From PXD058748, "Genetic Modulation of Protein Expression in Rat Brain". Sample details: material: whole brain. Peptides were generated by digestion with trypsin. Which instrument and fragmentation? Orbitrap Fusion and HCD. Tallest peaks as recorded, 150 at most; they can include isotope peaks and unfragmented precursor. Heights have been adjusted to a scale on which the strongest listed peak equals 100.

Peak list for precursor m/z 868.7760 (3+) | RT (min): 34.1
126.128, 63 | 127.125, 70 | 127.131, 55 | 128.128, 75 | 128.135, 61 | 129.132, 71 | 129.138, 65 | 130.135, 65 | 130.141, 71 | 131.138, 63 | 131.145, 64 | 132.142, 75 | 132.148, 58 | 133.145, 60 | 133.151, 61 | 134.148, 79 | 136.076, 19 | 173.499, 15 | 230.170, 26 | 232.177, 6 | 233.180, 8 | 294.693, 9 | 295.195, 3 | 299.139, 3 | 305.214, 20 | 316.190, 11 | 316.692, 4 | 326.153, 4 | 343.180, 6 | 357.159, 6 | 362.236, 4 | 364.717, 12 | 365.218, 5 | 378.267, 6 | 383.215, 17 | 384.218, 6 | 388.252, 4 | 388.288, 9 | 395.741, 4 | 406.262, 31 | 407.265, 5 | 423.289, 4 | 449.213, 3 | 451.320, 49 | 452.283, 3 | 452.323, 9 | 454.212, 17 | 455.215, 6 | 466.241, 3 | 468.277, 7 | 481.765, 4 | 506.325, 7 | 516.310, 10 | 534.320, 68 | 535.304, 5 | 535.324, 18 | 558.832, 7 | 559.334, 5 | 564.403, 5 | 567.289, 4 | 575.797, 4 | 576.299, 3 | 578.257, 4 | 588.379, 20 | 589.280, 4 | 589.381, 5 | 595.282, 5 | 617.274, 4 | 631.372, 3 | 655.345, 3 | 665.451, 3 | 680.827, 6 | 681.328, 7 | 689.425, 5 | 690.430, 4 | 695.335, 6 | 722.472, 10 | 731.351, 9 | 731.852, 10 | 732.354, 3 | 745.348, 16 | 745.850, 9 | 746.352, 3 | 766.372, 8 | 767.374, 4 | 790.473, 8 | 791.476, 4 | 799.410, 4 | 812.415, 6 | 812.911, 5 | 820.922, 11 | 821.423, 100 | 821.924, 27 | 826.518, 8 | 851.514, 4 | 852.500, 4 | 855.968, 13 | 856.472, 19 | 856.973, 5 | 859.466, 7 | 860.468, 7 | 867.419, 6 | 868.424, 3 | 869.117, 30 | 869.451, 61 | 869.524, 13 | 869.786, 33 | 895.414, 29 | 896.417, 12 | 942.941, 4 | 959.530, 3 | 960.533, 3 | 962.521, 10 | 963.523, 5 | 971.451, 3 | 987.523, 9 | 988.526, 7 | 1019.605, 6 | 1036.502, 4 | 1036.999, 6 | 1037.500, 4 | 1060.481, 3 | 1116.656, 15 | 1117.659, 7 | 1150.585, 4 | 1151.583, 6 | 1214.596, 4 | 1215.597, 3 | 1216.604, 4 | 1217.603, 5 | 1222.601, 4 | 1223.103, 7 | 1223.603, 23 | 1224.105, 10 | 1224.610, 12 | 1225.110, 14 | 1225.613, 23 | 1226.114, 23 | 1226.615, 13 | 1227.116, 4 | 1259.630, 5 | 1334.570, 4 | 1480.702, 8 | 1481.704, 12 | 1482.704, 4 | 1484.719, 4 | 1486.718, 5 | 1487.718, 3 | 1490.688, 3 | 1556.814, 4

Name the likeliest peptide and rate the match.
  (tmtpro)-TQPPMQYYNSQGDTTHK(tmtpro) (confidence 0.90)

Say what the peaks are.
y1+ at 451.32; y2+ at 588.38; y2++ at 294.69; y3+ at 689.43; y4+ at 790.47; y4++ at 395.74; y6+ at 962.52; y6++ at 481.77; b1+ at 406.26; b2+ at 534.32; b3+ at 631.37; b5+ at 859.47; b6+ at 987.52; b7+ at 1150.59; b2-H2O+ at 516.31; a1+ at 378.27; a2+ at 506.33; a6+ at 959.53; internal PPM at 326.15; internal PMQ at 357.16; internal QPPM at 454.21; internal PPMQY at 617.27; Y immonium at 136.08; whole tag at 305.21; reporter ion at 126.13; reporter ion at 127.13; reporter ion at 127.13; reporter ion at 128.13; reporter ion at 128.14; reporter ion at 129.13; reporter ion at 129.14; reporter ion at 130.14; reporter ion at 130.14; reporter ion at 131.14; reporter ion at 131.15; reporter ion at 132.14; reporter ion at 132.15; reporter ion at 133.15; reporter ion at 133.15; reporter ion at 134.15; y2++ isotope at 295.20; b1+ isotope at 407.27; y1+ isotope at 452.32; internal QPPM isotope at 455.22; b2+ isotope at 535.32; y2+ isotope at 589.38; y3+ isotope at 690.43; y4+ isotope at 791.48; b5+ isotope at 860.47; a6+ isotope at 960.53; y6+ isotope at 963.52; b6+ isotope at 988.53
Likely interfering peptide: (tmtpro)-TEC(cam)AEPPRDEPPAEGTLK(tmtpro) (3+, m/z 869.11): b2+ at 535.30; y2+ at 564.40; y3+ at 665.45; b3+ at 695.34; y4+ at 722.47; b4+ at 766.37; y5+ at 851.51; b5+ at 895.41; y7+ at 1019.61; y8+ at 1116.66